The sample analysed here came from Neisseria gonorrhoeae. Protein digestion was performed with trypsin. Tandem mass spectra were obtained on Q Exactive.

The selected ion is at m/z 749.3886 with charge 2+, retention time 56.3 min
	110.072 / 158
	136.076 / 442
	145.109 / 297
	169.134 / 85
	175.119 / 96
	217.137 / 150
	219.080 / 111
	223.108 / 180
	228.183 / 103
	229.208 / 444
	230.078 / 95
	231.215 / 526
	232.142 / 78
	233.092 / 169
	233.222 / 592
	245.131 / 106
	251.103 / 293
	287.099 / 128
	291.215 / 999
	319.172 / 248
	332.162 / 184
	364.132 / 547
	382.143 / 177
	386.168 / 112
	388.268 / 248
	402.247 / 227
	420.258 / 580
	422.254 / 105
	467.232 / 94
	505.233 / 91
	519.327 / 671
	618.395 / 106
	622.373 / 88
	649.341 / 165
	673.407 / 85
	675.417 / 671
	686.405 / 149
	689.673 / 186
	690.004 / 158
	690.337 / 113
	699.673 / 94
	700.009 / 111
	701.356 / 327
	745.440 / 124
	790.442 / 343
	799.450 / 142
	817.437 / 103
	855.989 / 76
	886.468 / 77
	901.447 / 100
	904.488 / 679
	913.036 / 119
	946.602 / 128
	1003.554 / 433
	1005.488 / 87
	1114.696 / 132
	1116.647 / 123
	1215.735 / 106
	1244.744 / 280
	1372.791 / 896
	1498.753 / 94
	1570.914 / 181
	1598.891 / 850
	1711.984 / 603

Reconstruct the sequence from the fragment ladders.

The neutral mass calculated from the precursor m/z 749.3886 and charge 2+ is 1496.763 Da.

Here is the y series, read from the C-terminus and starting from water plus a proton (19.018):
y1 291.215: +272.197 = K(+144.10)
y2 420.258: +129.043 = E
y3 519.327: +99.069 = V
y4 618.395: +99.068 = V
y5 675.417: +57.022 = G
y6 790.442: +115.025 = D
y7 904.488: +114.046 = N
y8 1003.554: +99.066 = V
y9 1116.647: +113.093 = L/I
Spacing between the final y ion and MH+: 381.12 = a gap that this step does not resolve

b ladder, starting at 1.007 for a proton, read from the N-terminus:
b2 251.103: +250.096 = tentatively S + Y, order unknown
b3 382.143: +131.040 = M

Sequence with mass gaps: (250.096 Da)MLVNDGVVEK(+144.10). Mass does not tell L from I, so L stands for either.

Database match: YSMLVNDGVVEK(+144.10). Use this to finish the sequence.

250.096: YS, 250.095 by calculation
Calculated mass 1496.767 Da; observed 1496.763 Da.

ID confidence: firm, 99%
Fragment assignments: y1 = 291.215, y7 = 904.488, y3 = 519.327, y5 = 675.417, y2 = 420.258, b3-H2O = 364.132, imm. Y = 136.076, y8 = 1003.554, y6 = 790.442, cleaved tag = 145.109, b2 = 251.103, y2-H2O = 402.247, internal SML = 332.162, a2 = 223.108, b3 = 382.143, b2-H2O = 233.092, internal ML-CO = 217.137, internal NDG = 287.099, y9 = 1116.647, internal VNDG = 386.168, internal SM = 219.080, internal ML = 245.131, y4 = 618.395, internal ND = 230.078, y7-H2O = 886.468